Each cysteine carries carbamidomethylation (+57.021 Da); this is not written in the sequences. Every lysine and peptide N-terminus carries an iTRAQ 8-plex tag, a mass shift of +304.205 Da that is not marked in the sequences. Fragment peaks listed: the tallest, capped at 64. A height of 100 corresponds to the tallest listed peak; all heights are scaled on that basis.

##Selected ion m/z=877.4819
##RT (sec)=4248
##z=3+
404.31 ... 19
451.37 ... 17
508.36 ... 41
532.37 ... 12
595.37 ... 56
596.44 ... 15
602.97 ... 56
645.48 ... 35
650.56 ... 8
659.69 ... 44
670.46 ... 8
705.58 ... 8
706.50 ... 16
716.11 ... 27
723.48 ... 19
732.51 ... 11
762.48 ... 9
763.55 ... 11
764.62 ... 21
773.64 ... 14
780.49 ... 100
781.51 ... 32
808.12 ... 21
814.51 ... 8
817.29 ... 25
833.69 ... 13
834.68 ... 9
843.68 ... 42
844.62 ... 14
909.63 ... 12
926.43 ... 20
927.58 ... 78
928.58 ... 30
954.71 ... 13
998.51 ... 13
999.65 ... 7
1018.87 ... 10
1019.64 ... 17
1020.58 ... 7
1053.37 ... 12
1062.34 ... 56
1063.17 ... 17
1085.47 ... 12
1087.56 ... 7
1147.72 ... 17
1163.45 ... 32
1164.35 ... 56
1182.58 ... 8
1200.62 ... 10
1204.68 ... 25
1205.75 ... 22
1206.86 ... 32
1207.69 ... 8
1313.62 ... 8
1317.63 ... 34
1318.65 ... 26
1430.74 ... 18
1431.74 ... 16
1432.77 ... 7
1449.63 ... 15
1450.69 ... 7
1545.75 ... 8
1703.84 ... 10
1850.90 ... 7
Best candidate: VQLSTGEQGIIDSAFGQSGK
Posterior probability: 99%
Mods: only the fixed ones | Precursor error: +2.5 ppm | Share of listed intensity explained: 82% | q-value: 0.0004 | Neutral mass: 2629.424 Da
Explained peaks:
m/z 780.49: y5
m/z 927.58: y6
m/z 595.37: y3
m/z 1062.34: b18++
m/z 602.97: b9++
m/z 659.69: b10++
m/z 843.68: b14-H2O++
m/z 508.36: y2
m/z 645.48: b3
m/z 1317.63: b10
m/z 781.51: y5 iso1
m/z 928.58: y6 iso1
m/z 716.11: b11++
m/z 1318.65: b10 iso1
m/z 817.29: b13++
m/z 1204.68: b9
m/z 1205.75: b9 iso1
m/z 764.62: b12-H2O++
m/z 808.12: b13-H2O++
m/z 926.43: b15++
m/z 404.31: b1
m/z 723.48: y4
m/z 1430.74: b11
m/z 451.37: y1
m/z 1019.64: b7
m/z 1147.72: b8
m/z 706.50: y4-NH3
m/z 1431.74: b11 iso1
m/z 596.44: y3 iso1
m/z 773.64: b12++
m/z 954.71: b16++
m/z 998.51: y7
m/z 1053.37: b18-H2O++
m/z 909.63: y6-H2O
m/z 532.37: b2
m/z 763.55: y5-NH3
m/z 732.51: b4
m/z 1200.62: y9
m/z 1018.87: b17++
m/z 1703.84: b14
m/z 762.48: y5-H2O
m/z 1313.62: y10
m/z 1182.58: y9-H2O
m/z 1545.75: b12
m/z 650.56: b10-H2O++
m/z 999.65: y7 iso1
m/z 1850.90: b15
m/z 1020.58: b7 iso1

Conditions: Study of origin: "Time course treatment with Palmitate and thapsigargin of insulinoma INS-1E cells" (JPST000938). The biological material was derived from Rattus rattus. Proteins digested, iTRAQ 8-plex labelled, pooled, fractionated by liquid chromatography (fractions each run separately), analysed by LC-MS/MS on LTQ Orbitrap Velos. Sample conditions: material: INS-1E insulinoma cells; strain: INS-1E. Proteins were cut into peptides with trypsin. Acquisition: CID on LTQ Orbitrap Velos. Expect fragment mass errors of up to 0.5 m/z.